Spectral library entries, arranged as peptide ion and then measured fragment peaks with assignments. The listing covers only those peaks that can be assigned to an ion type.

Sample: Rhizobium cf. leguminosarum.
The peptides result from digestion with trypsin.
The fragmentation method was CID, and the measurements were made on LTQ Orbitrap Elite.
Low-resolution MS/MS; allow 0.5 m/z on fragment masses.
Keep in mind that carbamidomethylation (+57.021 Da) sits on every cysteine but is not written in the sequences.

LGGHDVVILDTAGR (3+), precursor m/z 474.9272
[231.85]=22 y2
[302.99]=21 y3
[316.50]=30 y6(2+)
[339.47]=9 b7(2+)
[347.02]=8 b4-H2O
[373.01]=11 y7(2+)
[396.05]=64 b8(2+)
[404.03]=33 y4
[452.60]=100 b9(2+)
[501.09]=32 b10-H2O(2+) or y5-H2O
[510.15]=25 b10(2+)
[519.04]=90 y5
[520.02]=16 y5+i
[551.61]=6 b11-H2O(2+)
[560.67]=15 b11(2+)
[587.15]=8 b12-H2O(2+)
[596.10]=7 b12(2+)
[598.65]=48 y11(2+)
[632.13]=33 y6
[633.17]=8 y6+i
[655.37]=12 y13(2+)
[678.18]=43 b7
[679.34]=9 b7+i
[791.28]=60 b8
[792.28]=15 b8+i
Estimated probability: 99%

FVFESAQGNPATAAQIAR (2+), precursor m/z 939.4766
[359.04]=7 y3
[487.09]=15 y4
[523.02]=6 b4
[558.17]=28 y5
[629.20]=18 y6
[663.12]=7 b6-H2O
[681.04]=10 b6
[730.21]=18 y7
[731.28]=10 y7+i
[791.12]=7 b7-H2O
[809.20]=15 b7
[810.19]=8 b7+i
[816.56]=12 y16(2+)
[898.36]=100 y9
[899.31]=52 y9+i
[963.21]=18 b9-NH3
[964.22]=12 b9-NH3+i
[980.29]=31 b9
[981.28]=23 b9+i
[1012.38]=17 y10
[1013.22]=11 y10+i
[1069.37]=68 y11
[1070.39]=41 y11+i
[1148.44]=8 b11
[1180.39]=7 y12-NH3
[1197.37]=22 y12
[1198.45]=14 y12+i
[1232.47]=6 b12-NH3
[1249.39]=8 b12
[1250.47]=9 y13-H2O
[1268.52]=11 y13
[1269.45]=6 y13+i
[1302.32]=6 b13-H2O
[1303.54]=10 b13-NH3
[1320.56]=11 b13
[1355.53]=14 y14
[1356.71]=7 y14+i
[1391.48]=11 b14
[1392.49]=9 b14+i
[1502.52]=6 b15-NH3
[1519.48]=9 b15
[1520.66]=9 b15+i
[1615.65]=6 b16-NH3
[1632.71]=17 b16
[1703.79]=9 b17
Estimated probability: 99%

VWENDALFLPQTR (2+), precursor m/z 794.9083
[501.18]=100 y4
[502.18]=12 y4+i
[614.32]=40 y5
[615.33]=11 y5+i
[644.26]=10 b5
[698.19]=8 b6-NH3
[715.22]=4 b6
[745.33]=6 y12(2+)
[761.34]=46 y6
[762.44]=8 y6+i
[785.79]=6 p-H2O(2+)
[811.26]=11 b7-NH3
[828.30]=14 b7
[874.39]=17 y7
[875.47]=7 y7+i
[945.55]=11 y8
[957.37]=5 b8-H2O
[958.36]=21 b8-NH3
[959.44]=8 b8-NH3+i
[975.38]=22 b8
[976.45]=9 b8+i
[1042.53]=4 y9-H2O
[1070.55]=7 b9-H2O
[1071.45]=24 b9-NH3
[1072.45]=5 b9-NH3+i
[1088.46]=45 b9
[1089.45]=18 b9+i
[1174.62]=7 y10
[1175.56]=4 y10+i
[1303.74]=7 y11
Estimated probability: 99%